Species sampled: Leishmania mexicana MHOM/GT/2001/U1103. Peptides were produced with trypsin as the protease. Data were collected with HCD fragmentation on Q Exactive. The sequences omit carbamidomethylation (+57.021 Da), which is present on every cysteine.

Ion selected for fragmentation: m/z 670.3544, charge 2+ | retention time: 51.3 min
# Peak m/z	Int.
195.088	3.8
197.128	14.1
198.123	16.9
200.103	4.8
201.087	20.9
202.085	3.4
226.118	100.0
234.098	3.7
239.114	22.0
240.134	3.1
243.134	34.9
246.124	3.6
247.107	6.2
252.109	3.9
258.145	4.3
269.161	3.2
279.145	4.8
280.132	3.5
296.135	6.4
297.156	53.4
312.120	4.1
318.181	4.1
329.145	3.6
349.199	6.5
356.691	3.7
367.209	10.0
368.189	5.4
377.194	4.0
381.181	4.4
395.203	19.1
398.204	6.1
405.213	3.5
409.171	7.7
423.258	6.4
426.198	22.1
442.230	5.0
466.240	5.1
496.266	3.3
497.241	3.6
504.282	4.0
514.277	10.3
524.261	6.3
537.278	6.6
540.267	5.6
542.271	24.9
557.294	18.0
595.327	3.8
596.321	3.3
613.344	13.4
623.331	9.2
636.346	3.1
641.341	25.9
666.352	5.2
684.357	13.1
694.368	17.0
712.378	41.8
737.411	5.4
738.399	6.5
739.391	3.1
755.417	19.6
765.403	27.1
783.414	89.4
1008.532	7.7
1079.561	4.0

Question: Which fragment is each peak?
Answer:
557.294 → y5
239.114 → b2
296.135 → b3
395.203 → b4
542.271 → b5
641.341 → b6
712.378 → b7
356.691 → b7^2
783.414 → b8
1008.532 → b10
1079.561 → b11
243.134 → y2-H2O
442.230 → y4-H2O
540.267 → y5-NH3
377.194 → b4-H2O
524.261 → b5-H2O
623.331 → b6-H2O
694.368 → b7-H2O
765.403 → b8-H2O
367.209 → a4
514.277 → a5
613.344 → a6
755.417 → a8
198.123 → int PQ-CO
200.103 → int QA
201.087 → int AE
226.118 → int PQ
240.134 → int AAP
258.145 → int TGV
297.156 → int APQ
318.181 → int FVA
329.145 → int QAE
368.189 → int AAPQ
405.213 → int TGVF
426.198 → int PQAE

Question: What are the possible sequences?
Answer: HTGVFVAAPQAEL - very high, 99%

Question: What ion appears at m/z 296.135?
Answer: Peak m/z 296.135 -> b3: the first 3 residues (HTG), charge 1+.

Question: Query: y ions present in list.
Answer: y5.

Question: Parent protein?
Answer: Uncharacterized protein (LMXM_19_0520, E9AS04), residues 557 to 569.